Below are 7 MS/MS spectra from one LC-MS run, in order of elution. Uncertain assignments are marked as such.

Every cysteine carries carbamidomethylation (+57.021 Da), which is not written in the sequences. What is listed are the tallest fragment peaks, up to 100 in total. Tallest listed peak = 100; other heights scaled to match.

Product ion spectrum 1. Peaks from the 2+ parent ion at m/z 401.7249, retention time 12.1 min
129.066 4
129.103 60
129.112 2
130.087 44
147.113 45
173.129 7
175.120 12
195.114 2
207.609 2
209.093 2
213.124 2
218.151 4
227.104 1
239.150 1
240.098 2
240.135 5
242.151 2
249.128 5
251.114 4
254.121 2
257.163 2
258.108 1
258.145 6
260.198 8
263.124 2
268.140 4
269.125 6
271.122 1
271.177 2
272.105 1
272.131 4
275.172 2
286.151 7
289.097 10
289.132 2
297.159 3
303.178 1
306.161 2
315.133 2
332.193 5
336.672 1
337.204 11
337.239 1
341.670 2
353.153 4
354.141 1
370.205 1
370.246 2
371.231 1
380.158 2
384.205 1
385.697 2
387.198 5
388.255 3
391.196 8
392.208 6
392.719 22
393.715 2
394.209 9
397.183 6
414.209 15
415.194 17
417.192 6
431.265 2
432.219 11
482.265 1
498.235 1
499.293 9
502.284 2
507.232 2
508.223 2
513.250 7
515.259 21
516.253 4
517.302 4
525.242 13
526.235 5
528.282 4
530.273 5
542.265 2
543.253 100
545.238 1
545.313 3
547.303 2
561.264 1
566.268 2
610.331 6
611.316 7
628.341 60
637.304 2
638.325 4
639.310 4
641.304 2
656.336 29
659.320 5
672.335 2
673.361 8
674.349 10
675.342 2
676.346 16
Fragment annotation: 175.120 is y1 | 432.219 is y4 | 545.313 is y5 | 674.349 is y6 | 258.145 is b2 | 371.231 is b3 | 499.293 is b5 | 628.341 is b6 | 286.151 is y2-H2O | 414.209 is y4-H2O | 415.194 is y4-NH3 | 207.609 is y4-H2O(2+) | 528.282 is y5-NH3 | 656.336 is y6-H2O | 240.135 is b2-H2O | 213.124 is b4-NH3(2+) | 482.265 is b5-NH3 | 610.331 is b6-H2O | 611.316 is b6-NH3 | 306.161 is b6-NH3(2+) | 392.719 is prec-H2O(2+) | 240.098 is internal AGE-H2O | 242.151 is internal LAG | 258.108 is internal AGE | 129.112 is immonium R
Best hit: KELAGER, more likely than not

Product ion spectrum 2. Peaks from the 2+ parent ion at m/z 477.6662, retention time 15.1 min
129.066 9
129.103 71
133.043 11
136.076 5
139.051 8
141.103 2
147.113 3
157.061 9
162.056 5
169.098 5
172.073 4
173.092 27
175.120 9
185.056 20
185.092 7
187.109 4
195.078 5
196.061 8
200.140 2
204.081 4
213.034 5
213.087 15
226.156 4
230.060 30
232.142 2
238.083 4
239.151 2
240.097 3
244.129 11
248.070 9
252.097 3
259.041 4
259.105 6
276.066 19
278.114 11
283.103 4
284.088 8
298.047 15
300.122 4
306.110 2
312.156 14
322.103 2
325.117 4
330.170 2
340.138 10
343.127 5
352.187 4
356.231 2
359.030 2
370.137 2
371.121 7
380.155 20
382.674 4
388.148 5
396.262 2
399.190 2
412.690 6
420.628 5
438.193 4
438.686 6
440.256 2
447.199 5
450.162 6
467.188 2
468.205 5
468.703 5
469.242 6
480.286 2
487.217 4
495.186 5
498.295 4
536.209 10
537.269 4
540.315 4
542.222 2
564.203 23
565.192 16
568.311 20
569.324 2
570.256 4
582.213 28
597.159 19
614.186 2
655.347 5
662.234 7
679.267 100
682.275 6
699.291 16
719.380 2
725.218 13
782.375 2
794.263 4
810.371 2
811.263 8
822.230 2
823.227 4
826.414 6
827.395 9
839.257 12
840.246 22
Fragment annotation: 495.186 is y4 | 582.213 is y5 | 679.267 is y6 | 276.066 is b2 | 597.159 is b5 | 725.218 is b6 | 839.257 is b7 | 213.087 is y2-NH3 | 564.203 is y5-H2O | 565.192 is y5-NH3 | 662.234 is y6-NH3 | 822.230 is b7-NH3 | 133.043 is a1 | 248.070 is a2 | 811.263 is a7 | 300.122 is internal DPS | 322.103 is internal PSD[Cation:Na] | 450.162 is internal PSD[Cation:Na]Q
Best hit: CDPSDQNP with a sodium ion in place of a proton (+21.982 Da); the site is not settled, highly likely

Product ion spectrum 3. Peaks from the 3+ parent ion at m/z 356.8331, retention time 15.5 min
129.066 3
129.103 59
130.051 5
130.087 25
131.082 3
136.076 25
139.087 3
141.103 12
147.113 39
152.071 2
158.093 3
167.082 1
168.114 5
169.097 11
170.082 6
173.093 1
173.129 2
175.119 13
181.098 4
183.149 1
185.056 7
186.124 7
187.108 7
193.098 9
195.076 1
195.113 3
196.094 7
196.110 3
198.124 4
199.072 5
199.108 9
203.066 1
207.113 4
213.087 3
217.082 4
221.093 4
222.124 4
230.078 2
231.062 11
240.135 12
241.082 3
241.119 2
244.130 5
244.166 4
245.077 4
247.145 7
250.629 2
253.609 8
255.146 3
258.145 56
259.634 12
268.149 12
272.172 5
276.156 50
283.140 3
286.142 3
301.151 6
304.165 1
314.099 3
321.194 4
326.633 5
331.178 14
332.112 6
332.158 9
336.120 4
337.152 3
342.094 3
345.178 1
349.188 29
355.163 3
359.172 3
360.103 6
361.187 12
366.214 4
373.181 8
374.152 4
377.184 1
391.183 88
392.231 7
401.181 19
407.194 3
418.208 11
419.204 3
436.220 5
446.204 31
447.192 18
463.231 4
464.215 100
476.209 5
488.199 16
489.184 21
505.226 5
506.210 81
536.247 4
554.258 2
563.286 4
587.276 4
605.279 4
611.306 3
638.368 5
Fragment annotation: 147.113 is y1 | 276.156 is y2 | 391.183 is y3 | 196.094 is y3(2+) | 506.210 is y4 | 253.609 is y4(2+) | 605.279 is y5 | 186.124 is b2 | 349.188 is b3 | 464.215 is b4 | 563.286 is b5 | 129.103 is y1-H2O | 130.087 is y1-NH3 | 258.145 is y2-H2O | 488.199 is y4-H2O | 489.184 is y4-NH3 | 168.114 is b2-H2O | 169.097 is b2-NH3 | 331.178 is b3-H2O | 332.158 is b3-NH3 | 446.204 is b4-H2O | 447.192 is b4-NH3 | 321.194 is a3 | 436.220 is a4 | 193.098 is internal GY-CO | 203.066 is internal N[Deamidated]D-CO | 217.082 is internal DE-CO | 221.093 is internal GY | 231.062 is internal N[Deamidated]D | 245.077 is internal DE | 336.120 is internal GYN[Deamidated] | 342.094 is internal N[Deamidated]DE-H2O | 360.103 is internal N[Deamidated]DE | 136.076 is immonium Y
Best hit: KGYN[Deamidated]VN[Deamidated]DEK, almost certain

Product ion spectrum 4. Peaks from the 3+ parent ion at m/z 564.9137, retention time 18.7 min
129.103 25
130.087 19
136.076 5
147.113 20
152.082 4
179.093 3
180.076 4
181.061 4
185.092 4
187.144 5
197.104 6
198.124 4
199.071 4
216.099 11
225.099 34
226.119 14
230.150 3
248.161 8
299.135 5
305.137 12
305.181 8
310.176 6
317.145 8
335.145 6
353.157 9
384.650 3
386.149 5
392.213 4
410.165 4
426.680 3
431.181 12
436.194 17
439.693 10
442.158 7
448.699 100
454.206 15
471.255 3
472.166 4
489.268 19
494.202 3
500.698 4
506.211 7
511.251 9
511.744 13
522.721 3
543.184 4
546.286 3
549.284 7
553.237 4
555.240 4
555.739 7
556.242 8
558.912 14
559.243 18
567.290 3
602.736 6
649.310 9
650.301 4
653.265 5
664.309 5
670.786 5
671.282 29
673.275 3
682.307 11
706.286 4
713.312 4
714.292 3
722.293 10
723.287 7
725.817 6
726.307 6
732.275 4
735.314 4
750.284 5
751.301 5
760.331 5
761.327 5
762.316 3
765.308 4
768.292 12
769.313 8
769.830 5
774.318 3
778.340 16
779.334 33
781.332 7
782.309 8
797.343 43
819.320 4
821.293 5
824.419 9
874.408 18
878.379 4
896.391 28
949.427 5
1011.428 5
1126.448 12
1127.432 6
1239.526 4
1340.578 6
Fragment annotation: 147.113 is y1 | 248.161 is y2 | 305.181 is y3 | 392.213 is y4 | 489.268 is y5 | 874.408 is y8 | 1011.428 is y9 | 506.211 is y9(2+) | 1126.448 is y10 | 1239.526 is y11 | 1340.578 is y12 | 670.786 is y12(2+) | 778.340 is y14(2+) | 225.099 is b2 | 353.157 is b3 | 454.206 is b4 | 567.290 is b5 | 682.307 is b6 | 819.320 is b7 | 410.165 is b7(2+) | 522.721 is b9(2+) | 602.736 is b10(2+) | 723.287 is b13(2+) | 129.103 is y1-H2O | 130.087 is y1-NH3 | 230.150 is y2-H2O | 471.255 is y5-H2O | 760.331 is y7-NH3 | 725.817 is y13-H2O(2+) | 726.307 is y13-NH3(2+) | 769.830 is y14-NH3(2+) | 335.145 is b3-H2O | 436.194 is b4-H2O | 549.284 is b5-H2O | 664.309 is b6-H2O | 714.292 is b13-H2O(2+) | 765.308 is b14-NH3(2+) | 197.104 is a2 | 558.912 is prec-H2O(3+) | 559.243 is prec-NH3(3+) | 299.135 is internal SQT-H2O | 317.145 is internal SQT | 386.149 is internal PQC
Best hit: HSQTIDDPQCPSGTK plus a sodium ion in place of a proton (+21.982 Da), site not determined, highly likely

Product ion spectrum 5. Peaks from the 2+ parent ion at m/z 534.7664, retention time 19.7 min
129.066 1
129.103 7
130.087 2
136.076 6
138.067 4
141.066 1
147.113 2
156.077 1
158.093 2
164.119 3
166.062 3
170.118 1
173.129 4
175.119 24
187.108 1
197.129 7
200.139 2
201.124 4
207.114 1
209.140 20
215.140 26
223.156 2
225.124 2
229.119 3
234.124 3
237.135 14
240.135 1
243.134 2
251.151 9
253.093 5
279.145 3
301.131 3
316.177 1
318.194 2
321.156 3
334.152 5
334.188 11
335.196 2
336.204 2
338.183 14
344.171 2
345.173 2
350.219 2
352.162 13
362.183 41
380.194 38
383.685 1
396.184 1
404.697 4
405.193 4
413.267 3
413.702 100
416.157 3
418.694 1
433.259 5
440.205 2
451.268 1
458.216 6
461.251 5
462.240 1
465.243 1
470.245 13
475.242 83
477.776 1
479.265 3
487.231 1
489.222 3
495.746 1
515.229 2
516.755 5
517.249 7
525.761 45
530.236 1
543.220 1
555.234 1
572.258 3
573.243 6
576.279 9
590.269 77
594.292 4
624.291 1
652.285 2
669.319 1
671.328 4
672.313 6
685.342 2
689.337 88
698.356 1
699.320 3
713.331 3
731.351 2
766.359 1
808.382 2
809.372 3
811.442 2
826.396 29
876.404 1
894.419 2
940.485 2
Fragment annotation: 175.119 is y1 | 338.183 is y2 | 475.242 is y3 | 590.269 is y4 | 689.337 is y5 | 345.173 is y5(2+) | 826.396 is y6 | 413.702 is y6(2+) | 470.245 is y7(2+) | 243.134 is b2 | 380.194 is b3 | 479.265 is b4 | 240.135 is b4(2+) | 594.292 is b5 | 731.351 is b6 | 894.419 is b7 | 158.093 is y1-NH3 | 321.156 is y2-NH3 | 458.216 is y3-NH3 | 572.258 is y4-H2O | 573.243 is y4-NH3 | 672.313 is y5-NH3 | 809.372 is y6-NH3 | 405.193 is y6-NH3(2+) | 225.124 is b2-H2O | 362.183 is b3-H2O | 461.251 is b4-H2O | 576.279 is b5-H2O | 713.331 is b6-H2O | 876.404 is b7-H2O | 215.140 is a2 | 451.268 is a4 | 525.761 is prec-H2O(2+) | 209.140 is internal HV-CO | 223.156 is internal LH-CO | 237.135 is internal HV | 251.151 is internal LH | 253.093 is internal N[Deamidated]H | 301.131 is internal HY | 350.219 is internal LHV | 352.162 is internal HVN[Deamidated] | 416.157 is internal N[Deamidated]HY | 465.243 is internal LHVN[Deamidated] | 489.222 is internal HVN[Deamidated]H | 515.229 is internal VN[Deamidated]HY | 136.076 is immonium Y
Best hit: ELHVN[Deamidated]HYR, almost certain

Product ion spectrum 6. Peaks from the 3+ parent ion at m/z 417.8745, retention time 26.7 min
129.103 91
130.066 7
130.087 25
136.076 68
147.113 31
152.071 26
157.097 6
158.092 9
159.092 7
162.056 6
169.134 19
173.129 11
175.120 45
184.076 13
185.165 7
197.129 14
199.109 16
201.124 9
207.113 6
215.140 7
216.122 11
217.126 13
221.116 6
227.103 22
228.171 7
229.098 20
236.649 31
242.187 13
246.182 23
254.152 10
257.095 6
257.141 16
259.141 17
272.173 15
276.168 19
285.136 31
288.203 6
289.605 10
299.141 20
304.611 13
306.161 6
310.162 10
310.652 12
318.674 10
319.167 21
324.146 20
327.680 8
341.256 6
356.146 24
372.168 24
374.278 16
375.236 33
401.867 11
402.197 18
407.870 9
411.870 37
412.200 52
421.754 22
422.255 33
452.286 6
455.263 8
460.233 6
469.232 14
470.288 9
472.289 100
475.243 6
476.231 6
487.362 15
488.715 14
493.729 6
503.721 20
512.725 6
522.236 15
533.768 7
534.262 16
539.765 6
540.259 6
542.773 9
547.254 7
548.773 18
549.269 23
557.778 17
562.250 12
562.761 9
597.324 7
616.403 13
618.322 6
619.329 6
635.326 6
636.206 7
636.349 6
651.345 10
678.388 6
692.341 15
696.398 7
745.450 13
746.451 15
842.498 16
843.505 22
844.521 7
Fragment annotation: nothing assigned
Best hit: no confident match

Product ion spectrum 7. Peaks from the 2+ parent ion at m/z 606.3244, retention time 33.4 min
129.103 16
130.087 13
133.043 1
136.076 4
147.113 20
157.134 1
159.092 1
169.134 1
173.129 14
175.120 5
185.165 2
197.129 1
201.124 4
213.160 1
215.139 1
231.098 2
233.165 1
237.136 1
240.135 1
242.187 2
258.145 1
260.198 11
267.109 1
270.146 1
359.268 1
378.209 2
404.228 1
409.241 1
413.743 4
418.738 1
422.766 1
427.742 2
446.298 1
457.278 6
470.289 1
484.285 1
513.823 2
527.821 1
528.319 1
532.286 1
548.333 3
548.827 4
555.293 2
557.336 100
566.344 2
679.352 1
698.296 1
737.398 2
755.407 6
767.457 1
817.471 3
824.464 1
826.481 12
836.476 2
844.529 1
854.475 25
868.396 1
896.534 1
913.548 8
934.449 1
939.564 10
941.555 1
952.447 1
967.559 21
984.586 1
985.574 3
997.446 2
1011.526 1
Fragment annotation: 147.113 is y1 | 260.198 is y2 | 359.268 is y3 | 446.298 is y4 | 844.529 is y7 | 422.766 is y7(2+) | 1011.526 is y8 | 201.124 is b2 | 952.447 is b8 | 129.103 is y1-H2O | 130.087 is y1-NH3 | 242.187 is y2-H2O | 913.548 is y8-H3PO4 | 457.278 is y8-H3PO4(2+) | 513.823 is y9-H3PO4(2+) | 270.146 is b3-H3PO4 | 555.293 is b5-H3PO4 | 755.407 is b7-H3PO4 | 378.209 is b7-H3PO4(2+) | 854.475 is b8-H3PO4 | 934.449 is b8-H2O | 427.742 is b8-H3PO4(2+) | 967.559 is b9-H3PO4 | 484.285 is b9-H3PO4(2+) | 173.129 is a2 | 557.336 is prec-H3PO4(2+) | 185.165 is internal VL-CO | 213.160 is internal VL
Best hit: SIS[Phospho]ERLSVLK, almost certain

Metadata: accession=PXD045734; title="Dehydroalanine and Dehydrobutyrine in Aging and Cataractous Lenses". Taxon: Homo sapiens. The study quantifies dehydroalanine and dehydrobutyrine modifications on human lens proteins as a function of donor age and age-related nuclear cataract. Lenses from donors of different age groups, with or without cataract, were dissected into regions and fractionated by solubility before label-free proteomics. Proteolysis was carried out with trypsin. Setup: Q Exactive, HCD.